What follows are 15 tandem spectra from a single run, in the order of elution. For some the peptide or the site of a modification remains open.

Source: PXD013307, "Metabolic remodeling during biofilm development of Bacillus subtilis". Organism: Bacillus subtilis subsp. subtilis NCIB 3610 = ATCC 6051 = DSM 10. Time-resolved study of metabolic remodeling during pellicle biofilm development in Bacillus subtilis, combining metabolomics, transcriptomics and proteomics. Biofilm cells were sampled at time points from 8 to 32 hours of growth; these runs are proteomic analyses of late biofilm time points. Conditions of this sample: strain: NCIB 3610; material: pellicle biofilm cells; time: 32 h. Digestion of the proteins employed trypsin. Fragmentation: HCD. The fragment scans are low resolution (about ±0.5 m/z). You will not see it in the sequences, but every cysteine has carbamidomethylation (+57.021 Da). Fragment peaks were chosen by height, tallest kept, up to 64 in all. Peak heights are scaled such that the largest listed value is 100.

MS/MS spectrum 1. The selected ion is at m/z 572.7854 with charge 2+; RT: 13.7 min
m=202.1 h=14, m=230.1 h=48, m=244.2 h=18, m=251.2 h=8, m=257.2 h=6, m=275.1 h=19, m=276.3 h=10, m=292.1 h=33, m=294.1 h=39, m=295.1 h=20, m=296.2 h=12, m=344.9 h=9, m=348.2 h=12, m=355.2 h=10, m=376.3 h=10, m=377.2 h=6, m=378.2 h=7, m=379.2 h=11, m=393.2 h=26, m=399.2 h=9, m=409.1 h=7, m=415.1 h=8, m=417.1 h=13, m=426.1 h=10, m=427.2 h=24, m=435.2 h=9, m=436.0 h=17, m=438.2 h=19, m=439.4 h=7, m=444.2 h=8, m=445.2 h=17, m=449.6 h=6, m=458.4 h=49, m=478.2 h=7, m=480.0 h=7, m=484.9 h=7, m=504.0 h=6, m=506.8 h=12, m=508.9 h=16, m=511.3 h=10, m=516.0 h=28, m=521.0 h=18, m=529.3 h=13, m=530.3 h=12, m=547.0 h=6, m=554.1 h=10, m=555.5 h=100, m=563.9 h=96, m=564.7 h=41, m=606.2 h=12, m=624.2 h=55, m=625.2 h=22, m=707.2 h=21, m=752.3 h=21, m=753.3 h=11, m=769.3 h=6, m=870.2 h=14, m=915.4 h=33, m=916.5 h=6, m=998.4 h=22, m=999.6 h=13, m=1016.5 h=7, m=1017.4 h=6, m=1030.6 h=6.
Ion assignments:
275.1 → y_2 +KK
438.2 → y_3 +Y
624.2 → y_5 +GE
752.3 → y_6 +K
915.4 → y_7 +Y
458.4 → y_7^2
516.0 → y_8^2 +D
230.1 → b_2 +ND
393.2 → b_3 +Y
521.0 → b_4 +K
707.2 → b_6 +GE
870.2 → b_7 +Y
998.4 → b_8 +K
257.2 → y_2-H2O
504.0 → b_4-NH3
202.1 → a_2
563.9 → precursor-H2O^2
564.7 → precursor-NH3^2
625.2 → y_5 M+1
753.3 → y_6 M+1
916.5 → y_7 M+1
999.6 → b_8 M+1
Sequences that fit: {"NDYKGEYKK": 0.99}
Matched intensity: 51%; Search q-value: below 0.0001; Protein's organism: Bacillus subtilis

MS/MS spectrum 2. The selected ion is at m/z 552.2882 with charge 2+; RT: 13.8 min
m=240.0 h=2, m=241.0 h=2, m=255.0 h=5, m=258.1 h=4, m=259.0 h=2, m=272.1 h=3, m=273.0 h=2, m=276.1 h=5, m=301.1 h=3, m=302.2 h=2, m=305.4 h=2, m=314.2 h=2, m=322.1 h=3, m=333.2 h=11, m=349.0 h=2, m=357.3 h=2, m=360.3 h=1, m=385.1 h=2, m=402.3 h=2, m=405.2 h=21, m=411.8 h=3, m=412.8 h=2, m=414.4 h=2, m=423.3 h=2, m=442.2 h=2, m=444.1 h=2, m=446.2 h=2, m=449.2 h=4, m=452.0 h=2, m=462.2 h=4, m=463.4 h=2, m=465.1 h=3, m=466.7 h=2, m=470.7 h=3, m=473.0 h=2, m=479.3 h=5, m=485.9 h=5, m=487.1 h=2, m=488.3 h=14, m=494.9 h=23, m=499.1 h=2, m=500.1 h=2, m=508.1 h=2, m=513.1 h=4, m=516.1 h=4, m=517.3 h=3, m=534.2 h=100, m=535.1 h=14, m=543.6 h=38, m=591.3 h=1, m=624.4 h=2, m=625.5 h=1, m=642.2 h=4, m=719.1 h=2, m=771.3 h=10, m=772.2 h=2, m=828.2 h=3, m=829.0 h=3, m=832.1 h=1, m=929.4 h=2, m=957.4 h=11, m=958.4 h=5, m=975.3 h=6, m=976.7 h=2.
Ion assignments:
276.1 → y_2 +EK
333.2 → y_3 +G
462.2 → y_4 +E
494.9 → y_8^2
272.1 → b_2 +DR
513.1 → b_4 +LK
642.2 → b_5 +E
771.3 → b_6 +E
828.2 → b_7 +G
957.4 → b_8 +E
258.1 → y_2-H2O
444.1 → y_4-H2O
255.0 → b_2-NH3
929.4 → a_8
543.6 → precursor-H2O^2
772.2 → b_6 M+1
958.4 → b_8 M+1
Sequences that fit: {"DRLKEEGEK": 0.99}
Matched intensity: 35%; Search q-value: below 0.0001; Protein's organism: Bacillus subtilis

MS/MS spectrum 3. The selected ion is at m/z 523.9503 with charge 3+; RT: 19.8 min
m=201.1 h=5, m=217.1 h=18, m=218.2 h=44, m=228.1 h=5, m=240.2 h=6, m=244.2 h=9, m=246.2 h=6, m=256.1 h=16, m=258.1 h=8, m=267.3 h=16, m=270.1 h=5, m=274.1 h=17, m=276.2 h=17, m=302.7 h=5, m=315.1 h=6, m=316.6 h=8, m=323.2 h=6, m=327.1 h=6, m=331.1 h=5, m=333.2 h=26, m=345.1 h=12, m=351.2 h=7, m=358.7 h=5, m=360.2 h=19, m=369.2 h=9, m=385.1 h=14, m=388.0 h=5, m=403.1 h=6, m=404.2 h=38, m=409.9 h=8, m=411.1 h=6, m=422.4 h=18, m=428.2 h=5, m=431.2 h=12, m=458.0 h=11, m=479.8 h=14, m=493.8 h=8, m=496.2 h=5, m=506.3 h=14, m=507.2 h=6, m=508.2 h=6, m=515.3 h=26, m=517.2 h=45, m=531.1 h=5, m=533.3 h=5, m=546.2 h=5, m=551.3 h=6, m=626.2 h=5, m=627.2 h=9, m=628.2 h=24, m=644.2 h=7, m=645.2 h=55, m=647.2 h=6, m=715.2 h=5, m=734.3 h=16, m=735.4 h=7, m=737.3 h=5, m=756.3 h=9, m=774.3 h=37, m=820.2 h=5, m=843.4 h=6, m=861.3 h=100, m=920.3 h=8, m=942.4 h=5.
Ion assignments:
244.2 → y_2 +PK
331.1 → y_3 +S
546.2 → y_6 +SGA
734.3 → y_8 +ST
920.3 → y_10 +SV
351.2 → b_3 +RGH
551.3 → b_5 +VT
276.2 → b_5^2
737.3 → b_7 +VS
369.2 → b_7^2
333.2 → b_3-H2O
533.3 → b_5-H2O
323.2 → a_3
422.4 → a_4
735.4 → y_8 M+1
Sequences that fit: {"RGHVTVSVSTSGASPK": 0.99}
Matched intensity: 17%; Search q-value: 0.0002; Protein's organism: Bacillus subtilis

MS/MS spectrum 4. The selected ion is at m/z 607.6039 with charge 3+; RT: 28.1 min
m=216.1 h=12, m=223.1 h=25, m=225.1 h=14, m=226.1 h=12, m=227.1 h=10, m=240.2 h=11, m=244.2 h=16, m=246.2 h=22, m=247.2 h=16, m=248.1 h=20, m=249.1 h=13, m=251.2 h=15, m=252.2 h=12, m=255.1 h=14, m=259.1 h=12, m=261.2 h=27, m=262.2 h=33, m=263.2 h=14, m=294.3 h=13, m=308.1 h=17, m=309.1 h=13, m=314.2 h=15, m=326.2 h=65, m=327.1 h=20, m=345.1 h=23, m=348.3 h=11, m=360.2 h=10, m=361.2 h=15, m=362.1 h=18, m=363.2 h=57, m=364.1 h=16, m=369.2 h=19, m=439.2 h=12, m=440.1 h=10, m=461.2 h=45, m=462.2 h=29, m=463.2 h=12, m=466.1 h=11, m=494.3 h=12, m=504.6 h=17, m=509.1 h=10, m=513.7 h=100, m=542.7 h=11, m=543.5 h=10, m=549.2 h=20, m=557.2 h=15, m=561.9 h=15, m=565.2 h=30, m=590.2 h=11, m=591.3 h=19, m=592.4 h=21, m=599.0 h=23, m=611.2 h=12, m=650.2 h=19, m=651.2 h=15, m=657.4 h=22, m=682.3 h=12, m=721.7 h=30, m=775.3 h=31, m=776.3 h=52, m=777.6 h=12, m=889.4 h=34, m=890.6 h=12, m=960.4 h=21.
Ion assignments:
262.2 → y_2 +DK
650.2 → y_5 +PYQ
326.2 → y_5^2
461.2 → y_7^2 +RD
542.7 → y_8^2 +Y
592.4 → y_9^2 +V
721.7 → y_11^2 +EE
509.1 → b_4
Sequences that fit: {"ESYEEVYRDPYQDK": 0.98}
Matched intensity: 18%; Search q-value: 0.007; Protein's organism: Bacillus subtilis

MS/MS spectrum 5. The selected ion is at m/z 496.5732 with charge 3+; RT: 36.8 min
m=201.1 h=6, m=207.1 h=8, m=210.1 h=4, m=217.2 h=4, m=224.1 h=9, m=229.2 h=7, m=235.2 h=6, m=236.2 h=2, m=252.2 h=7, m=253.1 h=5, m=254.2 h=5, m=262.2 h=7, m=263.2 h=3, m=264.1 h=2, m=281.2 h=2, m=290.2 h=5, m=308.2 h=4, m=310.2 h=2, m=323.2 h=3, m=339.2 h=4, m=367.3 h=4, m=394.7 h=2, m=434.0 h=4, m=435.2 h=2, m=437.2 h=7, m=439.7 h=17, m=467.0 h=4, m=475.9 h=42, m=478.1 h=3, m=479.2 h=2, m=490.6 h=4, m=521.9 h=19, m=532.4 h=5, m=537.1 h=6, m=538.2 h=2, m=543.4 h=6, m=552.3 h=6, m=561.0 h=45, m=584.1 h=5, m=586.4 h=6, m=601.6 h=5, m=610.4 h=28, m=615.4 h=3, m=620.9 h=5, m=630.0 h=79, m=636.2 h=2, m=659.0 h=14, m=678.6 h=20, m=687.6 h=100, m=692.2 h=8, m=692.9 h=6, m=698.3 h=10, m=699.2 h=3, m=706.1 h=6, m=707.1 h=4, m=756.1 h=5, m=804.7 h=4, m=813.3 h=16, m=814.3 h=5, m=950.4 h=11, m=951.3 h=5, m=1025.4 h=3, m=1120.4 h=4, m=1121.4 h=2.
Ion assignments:
290.2 → y_2 +DR
437.2 → y_3 +F
584.1 → y_4 +F
698.3 → y_5 +N
813.3 → y_6 +D
950.4 → y_7 +H
475.9 → y_7^2
532.4 → y_8^2 +I
1120.4 → y_9 +G
561.0 → y_9^2
610.4 → y_10^2 +V
659.0 → y_11^2 +P
439.7 → y_11^3
687.6 → y_12^2 +G
678.6 → y_12-H2O^2
699.2 → y_5 M+1
814.3 → y_6 M+1
951.3 → y_7 M+1
1121.4 → y_9 M+1
Sequences that fit: {"NGPVGIHDNFFDR": 0.99}
Matched intensity: 54%; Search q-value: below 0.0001

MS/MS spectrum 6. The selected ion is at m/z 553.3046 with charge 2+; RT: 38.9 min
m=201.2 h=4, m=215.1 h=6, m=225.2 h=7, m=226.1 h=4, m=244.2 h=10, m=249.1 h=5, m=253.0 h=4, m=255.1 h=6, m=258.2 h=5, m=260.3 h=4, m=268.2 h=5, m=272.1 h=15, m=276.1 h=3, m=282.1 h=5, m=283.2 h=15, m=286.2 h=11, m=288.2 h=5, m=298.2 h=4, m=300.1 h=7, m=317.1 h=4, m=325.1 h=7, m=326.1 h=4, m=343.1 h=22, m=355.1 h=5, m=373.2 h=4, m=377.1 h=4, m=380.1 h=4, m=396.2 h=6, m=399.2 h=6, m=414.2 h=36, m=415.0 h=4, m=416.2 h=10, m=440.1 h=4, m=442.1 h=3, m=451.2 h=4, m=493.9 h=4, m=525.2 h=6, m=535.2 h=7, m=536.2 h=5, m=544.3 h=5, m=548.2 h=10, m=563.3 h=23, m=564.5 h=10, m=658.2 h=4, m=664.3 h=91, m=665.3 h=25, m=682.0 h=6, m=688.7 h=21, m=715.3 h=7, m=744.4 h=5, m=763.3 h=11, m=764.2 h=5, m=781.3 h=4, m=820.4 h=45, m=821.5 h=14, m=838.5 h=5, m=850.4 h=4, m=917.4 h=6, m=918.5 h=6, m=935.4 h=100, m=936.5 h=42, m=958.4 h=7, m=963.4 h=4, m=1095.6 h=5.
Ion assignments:
288.2 → y_2 +IR
416.2 → y_3 +Q
563.3 → y_4 +F
664.3 → y_5 +T
763.3 → y_6 +V
820.4 → y_7 +G
935.4 → y_8 +D
286.2 → b_3 +AVD
343.1 → b_4 +G
442.1 → b_5 +V
399.2 → y_3-NH3
917.4 → y_8-H2O
268.2 → b_3-H2O
325.1 → b_4-H2O
525.2 → b_6-H2O
258.2 → a_3
414.2 → a_5
544.3 → precursor-H2O^2
665.3 → y_5 M+1
764.2 → y_6 M+1
821.5 → y_7 M+1
936.5 → y_8 M+1
Sequences that fit: {"AVDGVTFQIR": 0.99}
Matched intensity: 65%; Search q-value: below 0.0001; Protein's organism: Bacillus subtilis

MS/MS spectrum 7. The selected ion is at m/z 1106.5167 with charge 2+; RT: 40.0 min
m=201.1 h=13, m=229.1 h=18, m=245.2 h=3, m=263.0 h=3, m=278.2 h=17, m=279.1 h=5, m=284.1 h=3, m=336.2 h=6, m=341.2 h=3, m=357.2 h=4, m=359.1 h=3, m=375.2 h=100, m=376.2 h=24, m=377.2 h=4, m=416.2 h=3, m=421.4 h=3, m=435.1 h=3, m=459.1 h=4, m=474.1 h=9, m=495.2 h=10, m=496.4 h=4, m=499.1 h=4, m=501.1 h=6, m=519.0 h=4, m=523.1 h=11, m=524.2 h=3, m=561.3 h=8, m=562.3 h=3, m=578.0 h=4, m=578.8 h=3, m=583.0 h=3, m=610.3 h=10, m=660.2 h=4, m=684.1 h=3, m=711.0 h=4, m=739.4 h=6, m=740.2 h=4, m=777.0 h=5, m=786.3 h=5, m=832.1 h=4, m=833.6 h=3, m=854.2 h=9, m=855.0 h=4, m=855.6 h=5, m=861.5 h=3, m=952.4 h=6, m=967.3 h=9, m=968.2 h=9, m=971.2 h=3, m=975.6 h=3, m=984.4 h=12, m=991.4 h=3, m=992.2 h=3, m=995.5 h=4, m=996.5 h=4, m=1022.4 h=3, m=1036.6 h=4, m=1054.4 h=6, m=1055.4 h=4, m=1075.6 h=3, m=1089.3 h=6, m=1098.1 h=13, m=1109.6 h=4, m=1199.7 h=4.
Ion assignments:
278.2 → y_2 +MK
375.2 → y_3 +P
474.1 → y_4 +V
561.3 → y_5 +S
660.2 → y_6 +V
995.5 → y_9 +YGD
523.1 → b_6
610.3 → b_7 +S
739.4 → b_8 +E
854.2 → b_9 +D
967.3 → b_10 +L
1054.4 → b_11 +S
357.2 → y_3-H2O
495.2 → a_6
376.2 → y_3 M+1
524.2 → b_6 M+1
562.3 → y_5 M+1
855.0 → b_9 M+1
1055.4 → b_11 M+1
Sequences that fit: {"GLTGGHSEDLSYYGDVSVPMK": 0.99}
Matched intensity: 53%; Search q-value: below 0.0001; Protein's organism: Bacillus subtilis

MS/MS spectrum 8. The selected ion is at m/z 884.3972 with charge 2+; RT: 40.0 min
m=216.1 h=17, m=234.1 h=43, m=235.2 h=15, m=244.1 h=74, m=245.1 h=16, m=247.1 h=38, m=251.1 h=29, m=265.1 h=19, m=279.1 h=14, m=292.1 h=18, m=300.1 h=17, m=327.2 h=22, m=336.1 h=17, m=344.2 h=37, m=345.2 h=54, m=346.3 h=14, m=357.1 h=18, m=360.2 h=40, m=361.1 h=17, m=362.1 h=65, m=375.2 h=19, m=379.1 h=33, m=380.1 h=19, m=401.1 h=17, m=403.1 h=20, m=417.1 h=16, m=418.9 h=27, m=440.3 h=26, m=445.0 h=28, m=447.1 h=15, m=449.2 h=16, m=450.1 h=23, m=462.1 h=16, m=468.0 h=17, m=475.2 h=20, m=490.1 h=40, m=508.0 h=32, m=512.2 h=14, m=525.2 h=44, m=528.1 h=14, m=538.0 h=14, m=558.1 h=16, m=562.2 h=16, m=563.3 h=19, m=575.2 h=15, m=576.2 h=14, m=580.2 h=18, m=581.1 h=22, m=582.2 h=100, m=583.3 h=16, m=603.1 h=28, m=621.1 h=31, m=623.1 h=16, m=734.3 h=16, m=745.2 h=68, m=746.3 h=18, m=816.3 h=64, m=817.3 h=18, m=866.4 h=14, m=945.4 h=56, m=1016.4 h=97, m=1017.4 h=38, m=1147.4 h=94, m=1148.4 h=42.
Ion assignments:
234.1 → y_2 +SK
362.1 → y_3 +Q
525.2 → y_4 +Y
582.2 → y_5 +G
745.2 → y_6 +Y
816.3 → y_7 +A
945.4 → y_8 +E
1016.4 → y_9 +A
1147.4 → y_10 +M
244.1 → b_3 +AGD
508.0 → b_5 +YT
621.1 → b_6 +L
490.1 → b_5-H2O
603.1 → b_6-H2O
734.3 → b_7-H2O
379.1 → a_4
216.1 → a_3 or y_2-H2O
583.3 → y_5 M+1
746.3 → y_6 M+1
817.3 → y_7 M+1
1017.4 → y_9 M+1
1148.4 → y_10 M+1
Sequences that fit: {"AGDYTLMAEAYGYQSK": 0.99}
Matched intensity: 55%; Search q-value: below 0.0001; Protein's organism: Bacillus subtilis

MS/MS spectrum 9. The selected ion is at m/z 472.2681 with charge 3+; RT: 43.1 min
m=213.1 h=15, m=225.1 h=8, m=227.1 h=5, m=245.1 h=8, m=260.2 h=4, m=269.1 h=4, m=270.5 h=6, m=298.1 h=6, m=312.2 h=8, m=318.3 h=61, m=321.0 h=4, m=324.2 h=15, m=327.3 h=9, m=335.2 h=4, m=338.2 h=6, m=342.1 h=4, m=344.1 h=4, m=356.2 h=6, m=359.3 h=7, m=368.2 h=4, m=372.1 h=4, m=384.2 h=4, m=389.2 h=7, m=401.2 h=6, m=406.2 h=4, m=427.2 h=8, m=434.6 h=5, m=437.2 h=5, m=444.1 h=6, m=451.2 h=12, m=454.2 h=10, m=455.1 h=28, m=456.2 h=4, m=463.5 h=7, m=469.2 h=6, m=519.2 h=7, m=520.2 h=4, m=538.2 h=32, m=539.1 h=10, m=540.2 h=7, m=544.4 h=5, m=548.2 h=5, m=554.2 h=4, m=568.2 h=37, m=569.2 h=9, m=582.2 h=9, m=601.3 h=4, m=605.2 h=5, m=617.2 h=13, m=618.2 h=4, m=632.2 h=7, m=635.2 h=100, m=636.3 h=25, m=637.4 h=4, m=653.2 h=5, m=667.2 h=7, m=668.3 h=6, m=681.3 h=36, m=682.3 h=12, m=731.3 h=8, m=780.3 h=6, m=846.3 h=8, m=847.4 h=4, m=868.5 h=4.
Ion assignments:
338.2 → y_2 +YR
451.2 → y_3 +L
538.2 → y_4 +S
635.2 → y_5 +P
318.3 → y_5^2
324.2 → b_3 +VSH
455.1 → b_4 +M
568.2 → b_5 +I
681.3 → b_6 +I
780.3 → b_7 +V
617.2 → y_5-H2O
456.2 → b_4 M+1
569.2 → b_5 M+1
618.2 → y_5-H2O M+1
636.3 → y_5 M+1
682.3 → b_6 M+1
Sequences that fit: {"VSHMIIVPSLYR": 0.50, "VSHMLIVPSLYR": 0.50}
Mass alone cannot separate the I and L versions.

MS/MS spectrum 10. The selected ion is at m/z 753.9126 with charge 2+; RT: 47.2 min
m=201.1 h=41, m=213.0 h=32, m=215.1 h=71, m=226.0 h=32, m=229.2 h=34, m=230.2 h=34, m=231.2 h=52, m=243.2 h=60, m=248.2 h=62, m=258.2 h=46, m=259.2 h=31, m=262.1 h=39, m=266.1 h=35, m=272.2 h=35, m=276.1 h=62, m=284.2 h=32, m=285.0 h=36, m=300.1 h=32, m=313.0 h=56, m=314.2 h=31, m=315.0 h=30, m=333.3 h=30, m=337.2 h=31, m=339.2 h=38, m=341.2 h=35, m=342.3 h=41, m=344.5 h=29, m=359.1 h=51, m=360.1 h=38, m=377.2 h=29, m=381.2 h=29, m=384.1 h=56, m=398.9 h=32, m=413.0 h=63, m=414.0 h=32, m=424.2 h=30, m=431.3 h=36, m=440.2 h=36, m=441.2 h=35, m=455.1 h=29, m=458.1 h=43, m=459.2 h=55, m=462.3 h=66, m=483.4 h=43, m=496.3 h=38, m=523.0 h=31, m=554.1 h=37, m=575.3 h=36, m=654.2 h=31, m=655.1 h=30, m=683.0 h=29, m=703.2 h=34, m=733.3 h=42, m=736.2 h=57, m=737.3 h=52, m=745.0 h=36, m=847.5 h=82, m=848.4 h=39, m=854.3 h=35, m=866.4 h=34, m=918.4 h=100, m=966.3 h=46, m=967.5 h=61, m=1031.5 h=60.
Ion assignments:
262.1 → y_2 +DK
462.3 → y_4 +SL
575.3 → y_5 +L
733.3 → y_7 +GT
847.5 → y_8 +N
424.2 → y_8^2
918.4 → y_9 +A
1031.5 → y_10 +L
276.1 → b_2 +QF
377.2 → b_3 +T
359.1 → b_3-H2O
248.2 → a_2
745.0 → precursor-H2O^2
848.4 → y_8 M+1
Sequences that fit: {"QFTVLANGTLSLDK": 0.99}
Matched intensity: 27%; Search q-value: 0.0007; Protein's organism: Bacillus subtilis

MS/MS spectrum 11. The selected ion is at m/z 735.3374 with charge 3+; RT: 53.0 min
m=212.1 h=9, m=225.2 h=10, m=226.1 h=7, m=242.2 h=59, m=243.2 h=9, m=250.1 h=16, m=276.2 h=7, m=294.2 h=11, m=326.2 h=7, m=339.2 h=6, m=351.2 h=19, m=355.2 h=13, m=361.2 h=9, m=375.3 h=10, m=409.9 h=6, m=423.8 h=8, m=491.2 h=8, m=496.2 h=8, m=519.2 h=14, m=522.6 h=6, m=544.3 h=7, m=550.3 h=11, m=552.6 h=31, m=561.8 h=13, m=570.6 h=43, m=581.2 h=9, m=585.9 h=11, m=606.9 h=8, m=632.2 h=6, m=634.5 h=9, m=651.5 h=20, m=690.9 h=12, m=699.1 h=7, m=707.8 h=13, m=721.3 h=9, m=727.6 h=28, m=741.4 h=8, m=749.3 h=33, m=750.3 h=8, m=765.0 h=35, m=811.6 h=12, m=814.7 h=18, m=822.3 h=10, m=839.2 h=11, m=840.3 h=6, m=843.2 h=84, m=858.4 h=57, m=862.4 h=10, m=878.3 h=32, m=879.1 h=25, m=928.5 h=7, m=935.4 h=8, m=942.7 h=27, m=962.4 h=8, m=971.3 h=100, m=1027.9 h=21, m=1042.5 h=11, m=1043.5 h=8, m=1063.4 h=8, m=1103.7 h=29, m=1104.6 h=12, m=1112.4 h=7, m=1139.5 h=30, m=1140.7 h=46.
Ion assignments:
276.2 → y_2 +EK
552.6 → y_4 +FE
814.7 → y_6 +FD
928.5 → y_7 +N
1042.5 → y_8 +N
570.6 → y_9^2 +P
651.5 → b_5-NH3
1043.5 → y_8 M+1
Sequences that fit: {"NYFDQNGILPNNFDFEEK": 0.90}
Matched intensity: 13%; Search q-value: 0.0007; Protein's organism: Bacillus subtilis

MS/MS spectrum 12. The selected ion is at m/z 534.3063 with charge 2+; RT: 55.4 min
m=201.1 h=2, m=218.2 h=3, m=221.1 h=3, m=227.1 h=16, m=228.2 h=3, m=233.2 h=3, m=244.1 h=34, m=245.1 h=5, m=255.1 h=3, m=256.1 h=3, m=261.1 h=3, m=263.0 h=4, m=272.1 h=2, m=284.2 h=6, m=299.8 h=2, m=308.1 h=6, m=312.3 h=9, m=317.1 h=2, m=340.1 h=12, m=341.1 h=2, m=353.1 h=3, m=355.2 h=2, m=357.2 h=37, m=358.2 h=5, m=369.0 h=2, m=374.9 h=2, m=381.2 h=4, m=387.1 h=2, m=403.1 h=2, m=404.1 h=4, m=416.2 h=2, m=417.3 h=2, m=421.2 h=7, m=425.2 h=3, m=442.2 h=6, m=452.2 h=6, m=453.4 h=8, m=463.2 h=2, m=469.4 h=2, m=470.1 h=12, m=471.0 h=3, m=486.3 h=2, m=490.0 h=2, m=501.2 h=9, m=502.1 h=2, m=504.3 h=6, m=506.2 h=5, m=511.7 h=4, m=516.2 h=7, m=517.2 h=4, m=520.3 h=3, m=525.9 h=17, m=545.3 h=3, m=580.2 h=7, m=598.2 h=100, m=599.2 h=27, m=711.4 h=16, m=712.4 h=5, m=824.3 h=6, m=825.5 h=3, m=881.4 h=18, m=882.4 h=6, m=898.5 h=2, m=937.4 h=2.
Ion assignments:
218.2 → y_2 +AK
404.1 → y_3 +W
501.2 → y_4 +P
598.2 → y_5 +P
711.4 → y_6 +I
881.4 → y_8 +GL
244.1 → b_2 +WG
357.2 → b_3 +L
470.1 → b_4 +I
201.1 → y_2-NH3
387.1 → y_3-NH3
580.2 → y_5-H2O
340.1 → b_3-NH3
452.2 → b_4-H2O
442.2 → a_4
358.2 → b_3 M+1
471.0 → b_4 M+1
502.1 → y_4 M+1
599.2 → y_5 M+1
712.4 → y_6 M+1
882.4 → y_8 M+1
Sequences that fit: {"WGLIPPWAK": 0.99}
Matched intensity: 64%; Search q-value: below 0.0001

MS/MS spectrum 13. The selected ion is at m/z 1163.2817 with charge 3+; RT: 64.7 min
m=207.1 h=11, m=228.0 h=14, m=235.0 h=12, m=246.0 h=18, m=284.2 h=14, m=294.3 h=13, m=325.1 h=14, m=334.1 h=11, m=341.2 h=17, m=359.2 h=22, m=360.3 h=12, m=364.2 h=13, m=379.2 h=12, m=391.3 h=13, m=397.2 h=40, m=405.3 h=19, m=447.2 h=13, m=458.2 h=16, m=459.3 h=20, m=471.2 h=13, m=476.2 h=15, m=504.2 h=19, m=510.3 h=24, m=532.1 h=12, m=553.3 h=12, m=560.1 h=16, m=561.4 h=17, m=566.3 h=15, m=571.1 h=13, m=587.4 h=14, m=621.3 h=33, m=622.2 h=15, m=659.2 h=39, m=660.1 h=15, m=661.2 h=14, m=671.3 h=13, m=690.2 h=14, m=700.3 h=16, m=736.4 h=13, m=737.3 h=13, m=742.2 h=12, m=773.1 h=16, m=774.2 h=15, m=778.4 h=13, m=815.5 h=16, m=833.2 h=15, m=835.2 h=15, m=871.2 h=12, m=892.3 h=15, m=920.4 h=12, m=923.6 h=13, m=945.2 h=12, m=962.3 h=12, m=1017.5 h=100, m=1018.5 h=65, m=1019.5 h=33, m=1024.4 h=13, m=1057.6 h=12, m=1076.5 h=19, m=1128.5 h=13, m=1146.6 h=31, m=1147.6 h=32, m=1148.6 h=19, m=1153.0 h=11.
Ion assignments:
246.0 → y_2 +VK
359.2 → y_3 +I
458.2 → y_4 +V
621.3 → y_5 +Y
736.4 → y_6 +D
920.4 → y_8 +AL
1017.5 → y_9 +P
1146.6 → y_10 +E
284.2 → b_3 +LAV
341.2 → b_4 +G
504.2 → b_5 +Y
659.2 → b_12^2
476.2 → a_5
622.2 → y_5 M+1
1018.5 → y_9 M+1
Sequences that fit: {"LAVGYTLDELKNPLTGSTYASFEPALDYVIVK": 0.90}
Matched intensity: 36%; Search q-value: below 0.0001; Protein's organism: Bacillus subtilis

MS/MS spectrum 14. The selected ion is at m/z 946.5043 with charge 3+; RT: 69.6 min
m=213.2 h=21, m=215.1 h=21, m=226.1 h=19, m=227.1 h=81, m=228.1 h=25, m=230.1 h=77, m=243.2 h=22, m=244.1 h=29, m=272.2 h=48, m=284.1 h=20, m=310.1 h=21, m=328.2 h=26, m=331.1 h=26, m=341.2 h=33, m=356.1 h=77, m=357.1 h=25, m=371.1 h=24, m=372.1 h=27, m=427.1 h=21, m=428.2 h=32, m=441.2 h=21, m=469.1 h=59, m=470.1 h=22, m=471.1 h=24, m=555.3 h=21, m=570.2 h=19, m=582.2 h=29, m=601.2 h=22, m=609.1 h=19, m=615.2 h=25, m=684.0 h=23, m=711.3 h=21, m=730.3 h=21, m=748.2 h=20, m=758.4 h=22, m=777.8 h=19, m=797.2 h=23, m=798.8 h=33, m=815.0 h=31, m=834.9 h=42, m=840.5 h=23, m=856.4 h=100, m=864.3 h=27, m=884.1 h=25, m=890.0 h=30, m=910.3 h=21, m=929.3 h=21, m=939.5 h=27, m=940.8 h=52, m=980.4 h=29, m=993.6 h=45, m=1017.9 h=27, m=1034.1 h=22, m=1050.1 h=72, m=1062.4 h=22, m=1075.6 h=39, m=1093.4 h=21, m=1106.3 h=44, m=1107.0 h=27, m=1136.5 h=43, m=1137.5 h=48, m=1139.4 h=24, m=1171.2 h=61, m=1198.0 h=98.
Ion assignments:
371.1 → y_3 +PVR
310.1 → y_5^2 +TM[+15.9949]
748.2 → y_6 +E
864.3 → y_15^2
1106.3 → y_19^2
856.4 → y_22^3 +PEE
890.0 → y_23^3 +T
272.2 → b_3 +GLT
730.3 → y_6-H2O
244.1 → a_3
940.8 → precursor-H2O^3
Sequences that fit: {"GLTPEEILEEVLGEKPEILETM[+15.9949]PVR": 0.90}
Matched intensity: 19%; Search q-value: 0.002; Protein's organism: Bacillus subtilis

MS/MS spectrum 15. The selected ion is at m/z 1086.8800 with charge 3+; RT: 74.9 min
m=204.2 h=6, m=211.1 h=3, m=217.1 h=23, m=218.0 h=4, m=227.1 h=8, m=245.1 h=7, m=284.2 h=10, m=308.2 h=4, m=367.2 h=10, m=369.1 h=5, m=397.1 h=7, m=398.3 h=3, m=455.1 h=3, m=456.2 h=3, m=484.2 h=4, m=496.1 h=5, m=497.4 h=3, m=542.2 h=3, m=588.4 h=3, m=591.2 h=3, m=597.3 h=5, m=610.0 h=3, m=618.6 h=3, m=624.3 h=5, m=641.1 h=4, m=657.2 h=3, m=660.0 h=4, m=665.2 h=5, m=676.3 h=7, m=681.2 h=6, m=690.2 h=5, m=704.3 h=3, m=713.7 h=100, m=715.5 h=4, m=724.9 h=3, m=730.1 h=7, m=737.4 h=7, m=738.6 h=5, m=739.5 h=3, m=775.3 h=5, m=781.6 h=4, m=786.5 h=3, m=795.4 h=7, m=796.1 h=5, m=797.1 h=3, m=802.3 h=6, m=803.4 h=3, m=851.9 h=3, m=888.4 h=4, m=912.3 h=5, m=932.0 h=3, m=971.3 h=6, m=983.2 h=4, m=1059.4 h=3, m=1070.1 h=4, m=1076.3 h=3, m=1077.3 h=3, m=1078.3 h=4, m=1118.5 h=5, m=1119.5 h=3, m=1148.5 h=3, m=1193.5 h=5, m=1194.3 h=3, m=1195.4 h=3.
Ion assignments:
204.2 → y_2 +GK
367.2 → y_3 +Y
496.1 → y_4 +E
624.3 → y_5 +Q
737.4 → y_6 +L
1118.5 → y_9 +FSF
713.7 → y_12^2 +PPI
245.1 → b_2 +ML
227.1 → b_2-H2O
217.1 → a_2
1119.5 → y_9 M+1
Sequences that fit: {"MLPEGLSAEIDHGSWPIPPIFSFLQEYGK": 0.90}
Matched intensity: 45%; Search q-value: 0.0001; Protein's organism: Bacillus subtilis